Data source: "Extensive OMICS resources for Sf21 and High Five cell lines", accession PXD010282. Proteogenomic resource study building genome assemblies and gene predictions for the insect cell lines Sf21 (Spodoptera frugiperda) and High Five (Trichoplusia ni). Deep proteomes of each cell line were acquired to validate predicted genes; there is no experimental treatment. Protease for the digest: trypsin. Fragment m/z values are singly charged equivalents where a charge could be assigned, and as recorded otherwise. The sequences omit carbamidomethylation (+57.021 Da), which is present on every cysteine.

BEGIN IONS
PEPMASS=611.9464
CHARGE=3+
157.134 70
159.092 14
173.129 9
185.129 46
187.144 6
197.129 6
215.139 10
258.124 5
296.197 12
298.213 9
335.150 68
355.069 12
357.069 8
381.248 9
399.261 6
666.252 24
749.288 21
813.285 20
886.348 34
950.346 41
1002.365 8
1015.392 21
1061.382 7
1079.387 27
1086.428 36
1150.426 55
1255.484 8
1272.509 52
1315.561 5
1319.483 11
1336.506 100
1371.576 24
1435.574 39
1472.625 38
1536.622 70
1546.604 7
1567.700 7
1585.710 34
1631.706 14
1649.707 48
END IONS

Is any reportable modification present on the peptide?
Yes, the peptide bears oxidation on M10.

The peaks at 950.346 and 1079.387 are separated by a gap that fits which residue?
Spacing 129.041 -> glutamate (E), residue mass 129.043.

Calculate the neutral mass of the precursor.
1832.817 Da, found by subtracting 1.00728 from the m/z and multiplying the difference by 3.

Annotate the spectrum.
a2	157.134
immonium W	159.092
b2	185.129
int(LT-CO)	187.144
int(LT-H2O)	197.129
int(LT)	215.139
int(WA)	258.124
b3	298.213
y2	335.150
b4-H2O	381.248
b4	399.261
y5	666.252
y6-CH4SO	749.288
y6	813.285
y7-CH4SO	886.348
y7	950.346
y8-CH4SO	1015.392
y8-H2O	1061.382
y8	1079.387
y9-CH4SO	1086.428
y9	1150.426
y10-CH4SO	1272.509
y10-NH3	1319.483
y10	1336.506
y11-CH4SO	1371.576
y11	1435.574
y12-CH4SO	1472.625
y12	1536.622
y13-CH4SO	1585.710
y13-H2O	1631.706
y13	1649.707

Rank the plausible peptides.
#1 ALLTVWAEHM(+15.99)SEDCR [confident]

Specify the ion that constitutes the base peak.
For m/z 1336.506, the assignment is y10: the last 10 residues (WAEHMSEDCR), charge 1+.

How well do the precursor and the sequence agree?
Error -0.6 ppm vs. calculated m/z 611.9468.

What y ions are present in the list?
y2, y5, y6, y7, y8, y9, y10, y11, y12 and y13.